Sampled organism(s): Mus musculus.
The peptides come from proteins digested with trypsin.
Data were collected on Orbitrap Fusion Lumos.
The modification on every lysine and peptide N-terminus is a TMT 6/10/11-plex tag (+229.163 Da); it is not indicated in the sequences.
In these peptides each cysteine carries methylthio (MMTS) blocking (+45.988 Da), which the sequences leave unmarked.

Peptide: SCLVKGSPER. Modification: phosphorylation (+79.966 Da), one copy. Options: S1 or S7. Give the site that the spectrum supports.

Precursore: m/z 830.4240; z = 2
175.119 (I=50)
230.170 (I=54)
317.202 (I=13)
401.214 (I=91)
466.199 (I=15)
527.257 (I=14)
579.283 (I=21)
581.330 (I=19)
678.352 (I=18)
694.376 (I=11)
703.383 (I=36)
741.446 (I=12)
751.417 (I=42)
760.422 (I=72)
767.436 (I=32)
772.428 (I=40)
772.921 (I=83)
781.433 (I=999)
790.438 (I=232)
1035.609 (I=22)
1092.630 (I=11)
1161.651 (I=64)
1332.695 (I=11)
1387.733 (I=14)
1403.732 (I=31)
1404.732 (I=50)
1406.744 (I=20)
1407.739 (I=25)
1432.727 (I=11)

Site: S7. Peptide: SCLVKGS[Phospho]PER. S7, not S1, is consistent with b3 at 579.283, b4 at 678.352 and b5 at 1035.609.

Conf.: near certain, 99%
Peak annotations: y1 = 175.119, cleaved tag = 230.170, b1 = 317.202, y3 = 401.214, b2 = 466.199, y5-H3PO4 = 527.257, b3 = 579.283, b7-H3PO4²⁺ = 581.330, b4 = 678.352, b9-H3PO4²⁺ = 694.376, prec-H3PO4²⁺ = 781.433, b5 = 1035.609, b6 = 1092.630, b7-H3PO4 = 1161.651